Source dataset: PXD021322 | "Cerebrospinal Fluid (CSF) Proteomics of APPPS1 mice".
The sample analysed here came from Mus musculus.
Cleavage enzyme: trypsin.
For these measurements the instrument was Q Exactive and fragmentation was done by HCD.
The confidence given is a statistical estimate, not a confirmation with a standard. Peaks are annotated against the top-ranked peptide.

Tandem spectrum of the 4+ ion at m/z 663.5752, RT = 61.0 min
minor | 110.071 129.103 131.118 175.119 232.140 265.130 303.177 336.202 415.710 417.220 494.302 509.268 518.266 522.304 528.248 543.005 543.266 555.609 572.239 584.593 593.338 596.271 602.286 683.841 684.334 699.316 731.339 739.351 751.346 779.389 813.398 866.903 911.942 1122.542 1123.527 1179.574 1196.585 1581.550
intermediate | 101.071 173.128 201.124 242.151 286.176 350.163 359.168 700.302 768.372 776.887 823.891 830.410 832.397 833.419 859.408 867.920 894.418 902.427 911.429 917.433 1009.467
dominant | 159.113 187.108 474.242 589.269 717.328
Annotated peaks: y1 +R 175.119 | y2 +G 232.140 | y3 +A 303.177 | y4 +N 417.220 | y5 +G 474.242 | y6 +N(deam) 589.269 | y7 +Q 717.328 | y7^2 359.168 | y8 +L 830.410 | y8^2 415.710 | y9 +S 917.433 | b2 +SV 187.108 | b3 +V 286.176 | b5 +VH 522.304 | b6 +A 593.338 | b9 +GED 894.418 | b10 +D 1009.467 | b11 +L 1122.542 | b12 +G 1179.574 | b16^2 768.372 | b17^2 +Q 832.397 | b18^2 +A 867.920 | b19^2 +S 911.429 | y6-NH3 572.239 | y7-NH3 700.302 | b17-NH3^2 823.891 | b18-NH3^2 859.408 | b19-H2O^2 902.427 | a2 159.113 | SL-CO internal 173.128 | SL internal 201.124 | LQ internal 242.151 | VVH internal 336.202 | imm(Q) 101.071 | imm(H) 110.071
Candidate: SVVVHAGEDDLGKGGNQASLQN(deam)GNAGR (confidence 99%)
Modifications: deamidation on N22
Molecular formula: C107H175N37O42
Precursor mass error: +0.8 ppm
Explained intensity: 81%
Taxon: Mus musculus
Precursor neutral mass: 2650.272 Da
Stretches of unproven order: S1-V2, V4-H5, G7-D9, K13-N16